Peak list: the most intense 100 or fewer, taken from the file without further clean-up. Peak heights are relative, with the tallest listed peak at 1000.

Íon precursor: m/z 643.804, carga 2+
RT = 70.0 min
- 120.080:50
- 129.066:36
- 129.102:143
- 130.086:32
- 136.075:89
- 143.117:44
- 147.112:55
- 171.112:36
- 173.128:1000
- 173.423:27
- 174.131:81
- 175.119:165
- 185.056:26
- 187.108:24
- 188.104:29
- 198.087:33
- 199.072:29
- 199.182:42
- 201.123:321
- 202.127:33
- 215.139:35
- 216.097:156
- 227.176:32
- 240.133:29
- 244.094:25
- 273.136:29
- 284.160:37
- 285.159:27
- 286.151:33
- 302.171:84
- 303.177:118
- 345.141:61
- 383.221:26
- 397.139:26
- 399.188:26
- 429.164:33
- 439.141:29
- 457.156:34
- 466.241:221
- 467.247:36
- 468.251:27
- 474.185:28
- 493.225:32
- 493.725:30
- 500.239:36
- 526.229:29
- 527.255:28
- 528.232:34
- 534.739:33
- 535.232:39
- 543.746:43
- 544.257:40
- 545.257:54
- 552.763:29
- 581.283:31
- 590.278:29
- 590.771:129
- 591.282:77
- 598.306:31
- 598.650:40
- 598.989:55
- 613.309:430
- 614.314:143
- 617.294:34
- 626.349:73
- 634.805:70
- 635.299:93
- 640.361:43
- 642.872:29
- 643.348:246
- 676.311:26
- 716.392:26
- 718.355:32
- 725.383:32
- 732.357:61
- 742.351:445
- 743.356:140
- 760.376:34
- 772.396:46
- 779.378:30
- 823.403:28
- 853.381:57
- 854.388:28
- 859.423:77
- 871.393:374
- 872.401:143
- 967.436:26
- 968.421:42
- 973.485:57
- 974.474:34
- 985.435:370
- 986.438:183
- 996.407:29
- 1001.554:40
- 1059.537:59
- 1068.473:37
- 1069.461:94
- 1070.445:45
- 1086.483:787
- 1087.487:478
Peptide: SITNEEFYQR, 99%
Formula: C56H83N15O20 | Calculated monoisotopic mass: 1285.5939 Da | Intensity explained: 73% | Cleavages seen: 8 of 9 | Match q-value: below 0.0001 | Protein match: EDD domain protein, DegV family (CLOSTASPAR_04300, C0D4V4) | Location: 32-41 | Residues whose order the peaks leave open: S1-I2
Peaks accounted for: y1 (175.119), y2 (303.177), y3 (466.241), y4 (613.309), y5 (742.351), y6 (871.393), y7 (985.435), y7^2 (493.225), y8 (1086.483), y8^2 (543.746), b2 (201.123), b3 (302.171), b5 (545.257), y2-NH3 (286.151), y6-H2O (853.381), y8-H2O (1068.473), y8-NH3 (1069.461), y8-H2O^2 (534.739), y8-NH3^2 (535.232), y9-H2O^2 (591.282), b3-H2O (284.160), b4-NH3 (399.188), b5-NH3 (528.232), a2 (173.128), prec-H2O^2 (634.805), internal TN-CO (188.104), internal TN-H2O (198.087), internal IT (215.139), internal TN (216.097), internal NE (244.094), internal TNE (345.141), internal TNEE (474.185), Imm-F (120.080), Imm-Y (136.075), a2 iso1 (174.131), b2 iso1 (202.127), y3 iso1 (467.247), y7^2 iso1 (493.725), y4 iso1 (614.314), y5 iso1 (743.356), y6-H2O iso1 (854.388), y6 iso1 (872.401), y7 iso1 (986.438), y8 iso1 (1087.487)

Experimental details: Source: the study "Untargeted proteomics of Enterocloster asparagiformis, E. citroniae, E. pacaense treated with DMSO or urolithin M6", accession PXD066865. Sample details: material: cell lysate; treatment: vehicle (DMSO); time: 4 h. Proteins were cut into peptides with trypsin. MS/MS acquired on Orbitrap Fusion.